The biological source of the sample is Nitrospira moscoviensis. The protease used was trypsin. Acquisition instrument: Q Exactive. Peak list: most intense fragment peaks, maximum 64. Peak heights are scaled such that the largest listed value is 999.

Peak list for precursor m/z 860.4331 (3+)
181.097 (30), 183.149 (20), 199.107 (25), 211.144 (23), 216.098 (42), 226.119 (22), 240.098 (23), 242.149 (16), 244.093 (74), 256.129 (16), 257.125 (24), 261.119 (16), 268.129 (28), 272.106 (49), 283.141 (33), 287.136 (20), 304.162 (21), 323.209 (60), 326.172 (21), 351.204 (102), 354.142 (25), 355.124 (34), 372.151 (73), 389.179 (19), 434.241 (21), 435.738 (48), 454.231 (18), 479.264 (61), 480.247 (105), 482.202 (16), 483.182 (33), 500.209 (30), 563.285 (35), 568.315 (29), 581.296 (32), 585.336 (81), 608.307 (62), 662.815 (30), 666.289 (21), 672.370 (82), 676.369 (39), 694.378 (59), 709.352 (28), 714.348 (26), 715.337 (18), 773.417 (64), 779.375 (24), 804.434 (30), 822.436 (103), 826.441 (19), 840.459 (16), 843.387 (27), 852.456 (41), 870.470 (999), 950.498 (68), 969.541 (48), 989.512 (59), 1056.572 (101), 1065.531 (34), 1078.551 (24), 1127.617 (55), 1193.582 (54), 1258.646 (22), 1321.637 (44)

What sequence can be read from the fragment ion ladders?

Neutral precursor mass: 2578.277 Da, from m/z 860.4331 at charge 3+.

y series (read from the C-terminus; start 19.018, water plus a proton):
y2 304.162: +285.144 = a gap, perhaps E + R, or V + W
y? 585.336: +281.174 = unidentified residues
y? 672.370: +87.034 = S
y? 773.417: +101.047 = T
y? 870.470: +97.053 = P
y? 969.541: +99.071 = V
y? 1056.572: +87.031 = S
y? 1127.617: +71.045 = A
y? 1258.646: +131.029 = M
From the final y ion to the full peptide (MH+): 1320.64 = unidentified residues

b series from the N-terminal end, starting value H+ (1.007):
b? 226.119: +225.112 = a gap, perhaps P + Q
b? 283.141: +57.022 = G
b? 479.264: +196.123 = a gap, perhaps P + V
b? 608.307: +129.043 = E
b? 709.352: +101.045 = T
b? 822.436: +113.084 = L/I
b? 950.498: +128.062 = Q
b? 1078.551: +128.053 = Q
b? 1193.582: +115.031 = D
b? 1321.637: +128.055 = Q

Reading, N- to C-terminus: [225.112]G[196.123]ETLQQDQMASVPTS[281.174][285.144] (unresolved stretches are given as masses). Each L may be isoleucine.

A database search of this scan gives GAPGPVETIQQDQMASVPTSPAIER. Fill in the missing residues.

GAP weighs 225.111, for the gap of 225.112.
PV weighs 196.121, for the gap of 196.123.
PAI weighs 281.174, for the gap of 281.174.
ER weighs 285.144, for the gap of 285.144.
Whole peptide: calculated 2578.270 Da, measured 2578.277.

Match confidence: almost certain, 99%
Fragment assignments: 181.097 internal PT-H2O; 199.107 internal PT; 216.098 internal QD-CO; 226.119 b3; 242.149 internal IQ; 244.093 internal QD; 256.129 internal SPA; 257.125 internal QQ; 283.141 b4; 287.136 y2-NH3; 304.162 y2; 326.172 internal PVE; 351.204 internal PGPV; 372.151 internal QQD; 435.738 y8^2; 454.231 internal PTSPA; 479.264 b6; 480.247 internal PGPVE; 500.209 internal QQDQ; 568.315 y5-NH3; 581.296 internal PGPVET; 585.336 y5; 608.307 b7; 672.370 y6; 709.352 b8; 773.417 y7; 804.434 b9-H2O; 822.436 b9; 852.456 y8-H2O; 870.470 y8; 950.498 b10; 969.541 y9; 1056.572 y10; 1078.551 b11; 1127.617 y11; 1193.582 b12; 1258.646 y12; 1321.637 b13